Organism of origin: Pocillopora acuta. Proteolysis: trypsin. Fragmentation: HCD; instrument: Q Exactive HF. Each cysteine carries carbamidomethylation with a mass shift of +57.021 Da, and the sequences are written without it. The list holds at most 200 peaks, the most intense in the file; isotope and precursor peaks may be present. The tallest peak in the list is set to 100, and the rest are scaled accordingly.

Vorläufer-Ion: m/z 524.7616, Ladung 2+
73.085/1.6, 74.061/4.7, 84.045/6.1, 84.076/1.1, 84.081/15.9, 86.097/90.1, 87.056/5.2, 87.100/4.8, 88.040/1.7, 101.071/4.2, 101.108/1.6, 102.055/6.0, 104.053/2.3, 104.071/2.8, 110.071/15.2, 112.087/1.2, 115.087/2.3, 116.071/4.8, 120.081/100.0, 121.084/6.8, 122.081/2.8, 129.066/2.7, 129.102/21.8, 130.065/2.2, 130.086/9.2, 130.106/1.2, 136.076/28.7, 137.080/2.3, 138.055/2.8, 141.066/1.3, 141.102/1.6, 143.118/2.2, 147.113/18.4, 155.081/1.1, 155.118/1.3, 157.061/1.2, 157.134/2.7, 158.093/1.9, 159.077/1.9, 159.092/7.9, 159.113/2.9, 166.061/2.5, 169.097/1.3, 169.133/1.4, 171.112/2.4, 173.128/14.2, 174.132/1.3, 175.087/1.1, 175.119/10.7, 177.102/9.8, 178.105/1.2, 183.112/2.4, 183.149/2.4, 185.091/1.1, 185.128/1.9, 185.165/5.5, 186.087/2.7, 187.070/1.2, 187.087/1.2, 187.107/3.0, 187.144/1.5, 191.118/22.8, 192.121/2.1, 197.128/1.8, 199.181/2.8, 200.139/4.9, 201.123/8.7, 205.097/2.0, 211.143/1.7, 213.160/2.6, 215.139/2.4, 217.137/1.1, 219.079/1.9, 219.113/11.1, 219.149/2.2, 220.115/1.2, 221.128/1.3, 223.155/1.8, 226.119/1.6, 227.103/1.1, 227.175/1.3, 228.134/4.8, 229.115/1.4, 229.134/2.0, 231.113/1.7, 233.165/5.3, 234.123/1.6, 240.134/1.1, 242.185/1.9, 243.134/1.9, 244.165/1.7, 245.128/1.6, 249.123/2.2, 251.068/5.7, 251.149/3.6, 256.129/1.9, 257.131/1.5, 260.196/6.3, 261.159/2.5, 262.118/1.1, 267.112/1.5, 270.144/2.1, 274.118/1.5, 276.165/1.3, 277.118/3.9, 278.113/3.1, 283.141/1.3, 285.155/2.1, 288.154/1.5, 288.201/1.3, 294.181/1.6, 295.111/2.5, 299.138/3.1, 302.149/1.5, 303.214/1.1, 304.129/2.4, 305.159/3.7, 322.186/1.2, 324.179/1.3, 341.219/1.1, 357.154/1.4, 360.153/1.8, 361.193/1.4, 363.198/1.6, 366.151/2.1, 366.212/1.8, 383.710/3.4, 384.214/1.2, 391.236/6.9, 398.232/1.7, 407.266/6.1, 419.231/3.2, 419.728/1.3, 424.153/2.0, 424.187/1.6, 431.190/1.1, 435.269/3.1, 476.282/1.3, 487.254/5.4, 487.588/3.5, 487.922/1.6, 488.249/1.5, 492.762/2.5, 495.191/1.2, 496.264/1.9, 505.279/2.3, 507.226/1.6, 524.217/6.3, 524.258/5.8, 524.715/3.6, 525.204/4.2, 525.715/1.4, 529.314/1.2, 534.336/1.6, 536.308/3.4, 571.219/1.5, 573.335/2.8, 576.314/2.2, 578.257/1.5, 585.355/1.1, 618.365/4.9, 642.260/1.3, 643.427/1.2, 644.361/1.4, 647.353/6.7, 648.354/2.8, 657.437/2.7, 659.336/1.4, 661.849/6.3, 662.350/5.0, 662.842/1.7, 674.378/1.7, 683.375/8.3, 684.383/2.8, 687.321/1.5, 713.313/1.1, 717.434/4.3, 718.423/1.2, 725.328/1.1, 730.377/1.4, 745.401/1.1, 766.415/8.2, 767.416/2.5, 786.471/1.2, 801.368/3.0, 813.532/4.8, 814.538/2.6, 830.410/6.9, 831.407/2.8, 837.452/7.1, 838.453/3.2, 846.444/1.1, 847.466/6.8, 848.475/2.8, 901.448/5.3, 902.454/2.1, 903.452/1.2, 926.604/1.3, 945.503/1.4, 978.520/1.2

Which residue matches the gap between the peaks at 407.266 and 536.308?
The observed gap, 129.042, agrees with the residue mass of glutamate (E), 129.043.

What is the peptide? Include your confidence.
{"FAM(+15.99)FEFLK": "confident"}

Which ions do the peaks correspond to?
147.113 y1 | 260.196 y2 | 407.266 y3 | 536.308 y4 | 683.375 y5 | 830.410 y6 | 901.448 y7 | 219.113 b2 | 366.151 b3 | 642.260 b5 | 129.102 y1-H2O | 130.086 y1-NH3 | 242.185 y2-H2O | 766.415 y6-CH4SO | 837.452 y7-CH4SO | 302.149 b3-CH4SO | 578.257 b5-CH4SO | 725.328 b6-CH4SO | 191.118 a2 | 492.762 precursor-CH4SO++ | 219.079 internal AM(+15.99) | 233.165 internal FL-CO | 249.123 internal FE-CO | 261.159 internal FL | 277.118 internal FE | 295.111 internal M(+15.99)F | 424.153 internal M(+15.99)FE | 424.187 internal FEF | 495.191 internal AM(+15.99)FE | 571.219 internal M(+15.99)FEF | 84.045 E-H2O immonium | 84.081 K-NH3 immonium | 86.097 L/I immonium | 101.108 K immonium | 102.055 E immonium | 104.053 M immonium | 120.081 F immonium | 87.100 L/I immonium 13C | 121.084 F immonium 13C | 130.106 y1-H2O 13C | 192.121 a2 13C | 220.115 b2 13C | 684.383 y5 13C | 767.416 y6-CH4SO 13C | 831.407 y6 13C | 838.453 y7-CH4SO 13C | 902.454 y7 13C | 903.452 y7 13C2

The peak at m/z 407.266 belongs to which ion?
For m/z 407.266, the assignment is y3: the last 3 residues (FLK), charge 1+.